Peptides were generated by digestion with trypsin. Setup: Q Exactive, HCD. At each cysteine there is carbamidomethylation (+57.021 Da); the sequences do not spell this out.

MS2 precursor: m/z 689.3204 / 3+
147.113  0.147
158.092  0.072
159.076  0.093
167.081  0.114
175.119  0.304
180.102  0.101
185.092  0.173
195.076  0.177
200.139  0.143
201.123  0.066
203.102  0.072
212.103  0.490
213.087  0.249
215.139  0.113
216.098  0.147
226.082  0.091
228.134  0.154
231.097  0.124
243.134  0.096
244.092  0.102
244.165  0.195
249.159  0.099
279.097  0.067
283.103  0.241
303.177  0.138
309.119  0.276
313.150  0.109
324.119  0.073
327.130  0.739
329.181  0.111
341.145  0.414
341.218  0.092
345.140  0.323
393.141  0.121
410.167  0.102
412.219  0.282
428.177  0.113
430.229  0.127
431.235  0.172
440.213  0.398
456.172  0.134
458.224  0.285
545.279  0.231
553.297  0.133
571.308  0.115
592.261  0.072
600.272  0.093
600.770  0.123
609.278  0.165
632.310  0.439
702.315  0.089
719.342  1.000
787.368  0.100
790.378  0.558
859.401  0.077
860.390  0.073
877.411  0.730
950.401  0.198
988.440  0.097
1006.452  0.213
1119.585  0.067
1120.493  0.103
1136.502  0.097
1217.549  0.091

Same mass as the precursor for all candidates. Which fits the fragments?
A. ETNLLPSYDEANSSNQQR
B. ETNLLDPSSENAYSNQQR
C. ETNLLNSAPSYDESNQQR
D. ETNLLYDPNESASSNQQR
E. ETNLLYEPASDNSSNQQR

Answer: D
b and y ion matches: 10 for A, 9 for B, 9 for C, 16 for D and 10 for E.

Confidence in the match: 99%
Fragment ions:
158.092: y1-17
159.076: int(SA)
175.119: y1
200.139: int(NL-28)
203.102: a2
212.103: int(PN)
213.087: b2-18
216.098: int(TN)
226.082: int(NE-18)
228.134: int(NL)
231.097: b2
244.092: int(NE)
279.097: int(YD)
303.177: y2
327.130: b3-18
329.181: int(TNL)
341.145: int(PNE)
341.218: int(NLL)
345.140: b3
428.177: int(PNES)
430.229: a4
431.235: y3
440.213: b4-18
456.172: int(DPNE)
458.224: b4
545.279: y4
553.297: b5-18
571.308: b5
600.272: y11-18(2+)
600.770: y11-17(2+)
609.278: y11(2+)
632.310: y5
702.315: y6-17
719.342: y6
790.378: y7
859.401: y8-18
860.390: y8-17
877.411: y8
988.440: y9-18
1006.452: y9
1120.493: y10
1217.549: y11